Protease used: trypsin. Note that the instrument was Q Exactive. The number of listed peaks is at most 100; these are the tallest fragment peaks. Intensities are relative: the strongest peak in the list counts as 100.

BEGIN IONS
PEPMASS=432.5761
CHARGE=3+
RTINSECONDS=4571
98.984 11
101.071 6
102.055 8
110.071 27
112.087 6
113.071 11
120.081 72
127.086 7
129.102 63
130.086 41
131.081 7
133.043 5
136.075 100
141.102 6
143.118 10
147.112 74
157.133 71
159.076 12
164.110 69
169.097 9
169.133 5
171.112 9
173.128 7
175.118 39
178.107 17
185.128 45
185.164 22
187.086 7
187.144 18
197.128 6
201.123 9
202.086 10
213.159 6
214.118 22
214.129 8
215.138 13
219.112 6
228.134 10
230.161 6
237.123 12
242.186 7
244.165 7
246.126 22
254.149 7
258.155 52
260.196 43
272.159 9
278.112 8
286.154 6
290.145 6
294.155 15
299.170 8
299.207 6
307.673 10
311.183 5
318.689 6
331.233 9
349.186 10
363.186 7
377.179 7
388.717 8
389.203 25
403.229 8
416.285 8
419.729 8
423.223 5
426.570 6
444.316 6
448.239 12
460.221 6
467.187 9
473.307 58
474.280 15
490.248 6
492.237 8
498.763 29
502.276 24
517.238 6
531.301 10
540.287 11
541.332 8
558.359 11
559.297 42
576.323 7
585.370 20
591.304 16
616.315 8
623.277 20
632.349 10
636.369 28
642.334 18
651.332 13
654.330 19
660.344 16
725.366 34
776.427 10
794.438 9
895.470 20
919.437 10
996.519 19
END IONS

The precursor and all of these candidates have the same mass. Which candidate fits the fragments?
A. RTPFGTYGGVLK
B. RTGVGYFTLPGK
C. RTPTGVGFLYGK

A (RTPFGTYGGVLK). The b and y ions that match come to 12 for A, 2 for B and 3 for C.

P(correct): 99%
Peak assignments: 112.087 -> imm(R-NH3), 120.081 -> imm(F), 129.102 -> y1-H2O, 130.086 -> y1-NH3, 136.075 -> imm(Y), 147.112 -> y1, 178.107 -> b3(2+), 214.118 -> internal-GGV, 230.161 -> a2, 242.186 -> y2-H2O, 258.155 -> b2, 260.196 -> y2, 278.112 -> internal-YGG, 318.689 -> y6(2+), 377.179 -> internal-YGGV, 388.717 -> y8-H2O(2+), 416.285 -> y4, 426.570 -> precursor-H2O(3+), 460.221 -> b9-H2O(2+), 473.307 -> y5, 474.280 -> a4, 502.276 -> b4, 531.301 -> a5, 559.297 -> b5, 623.277 -> internal-PFGTYG, 632.349 -> a6, 636.369 -> y6, 642.334 -> b6-H2O, 660.344 -> b6, 776.427 -> y8-H2O, 794.438 -> y8, 919.437 -> b9-H2O
Likely interfering peptide: IAITGLANHLDR (3+), giving 175.118 -> y1, 185.128 -> b2, 290.145 -> y2, 403.229 -> y3, 540.287 -> y4, 654.330 -> y5, 725.366 -> y6, 895.470 -> y8, 996.519 -> y9